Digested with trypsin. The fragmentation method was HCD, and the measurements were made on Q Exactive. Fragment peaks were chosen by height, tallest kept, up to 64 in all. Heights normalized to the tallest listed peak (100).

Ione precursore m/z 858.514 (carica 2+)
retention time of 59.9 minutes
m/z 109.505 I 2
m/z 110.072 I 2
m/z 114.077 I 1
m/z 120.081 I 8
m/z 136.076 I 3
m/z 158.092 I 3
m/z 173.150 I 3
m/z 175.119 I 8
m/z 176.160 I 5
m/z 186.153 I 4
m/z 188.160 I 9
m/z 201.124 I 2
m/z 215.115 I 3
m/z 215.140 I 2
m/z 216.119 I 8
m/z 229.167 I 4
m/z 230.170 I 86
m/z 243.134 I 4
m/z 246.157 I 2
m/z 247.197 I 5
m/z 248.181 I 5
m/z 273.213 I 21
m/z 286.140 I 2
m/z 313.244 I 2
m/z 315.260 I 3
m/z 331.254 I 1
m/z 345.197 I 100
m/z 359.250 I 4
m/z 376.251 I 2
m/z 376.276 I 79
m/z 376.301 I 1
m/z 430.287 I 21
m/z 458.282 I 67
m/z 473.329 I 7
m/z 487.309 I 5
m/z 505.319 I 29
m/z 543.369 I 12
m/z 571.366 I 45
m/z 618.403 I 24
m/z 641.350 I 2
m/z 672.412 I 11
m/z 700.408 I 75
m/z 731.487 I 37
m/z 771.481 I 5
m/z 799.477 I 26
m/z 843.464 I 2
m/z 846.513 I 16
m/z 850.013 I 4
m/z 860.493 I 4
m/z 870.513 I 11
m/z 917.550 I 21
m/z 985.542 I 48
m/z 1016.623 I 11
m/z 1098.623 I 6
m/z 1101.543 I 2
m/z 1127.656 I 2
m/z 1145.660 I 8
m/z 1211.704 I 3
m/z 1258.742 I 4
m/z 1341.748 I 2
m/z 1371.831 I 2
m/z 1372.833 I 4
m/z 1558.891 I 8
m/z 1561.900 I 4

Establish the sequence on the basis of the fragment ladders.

With m/z 858.514 and charge 2+, the precursor has a neutral mass of 1715.013 Da.

y series from the C-terminal end, starting value H2O + H+ (19.018):
y1 376.276: +357.258 = K(+229.16)
y2 505.319: +129.043 = E
y3 618.403: +113.084 = L/I
y4 731.487: +113.084 = L/I
y5 846.513: +115.026 = D
y6 917.550: +71.037 = A
y7 1016.623: +99.073 = V
y8 1145.660: +129.037 = E
y9 1258.742: +113.082 = L/I
y10 1371.831: +113.089 = L/I
Last y ion to whole peptide (MH+): 344.19 = D with the terminal +229.16

b series from the N-terminal end, starting value H+ (1.007):
b1 345.197: +344.190 = D with the terminal +229.16
b2 458.282: +113.085 = L/I
b3 571.366: +113.084 = L/I
b4 700.408: +129.042 = E
b5 799.477: +99.069 = V
b6 870.513: +71.036 = A
b7 985.542: +115.029 = D
b8 1098.623: +113.081 = L/I
b9 1211.704: +113.081 = L/I
What is left from the last b ion to MH+ less water: 486.31 = perhaps E + K(+229.16) (order unknown)

The spectrum is assigned to (tmt)-DLLEVADILEK(tmt), calculated mass 1715.012 Da. Telling L from I takes more than these masses.

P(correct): 99%
Annotated peaks: int. LE-CO 215.140, intact tag 230.170, int. LE 243.134, int. VAD 286.140, b1 345.197, y1-NH3 359.250, y1 376.276, a2 430.287, b2 458.282, y2-H2O 487.309, y2 505.319, a3 543.369, b3 571.366, y3 618.403, a4 672.412, b4 700.408, y4 731.487, a5 771.481, b5 799.477, y5 846.513, b6 870.513, y6 917.550, b7 985.542, y7 1016.623, b8 1098.623, y8-H2O 1127.656, y8 1145.660, b9 1211.704, y9 1258.742, y10 1371.831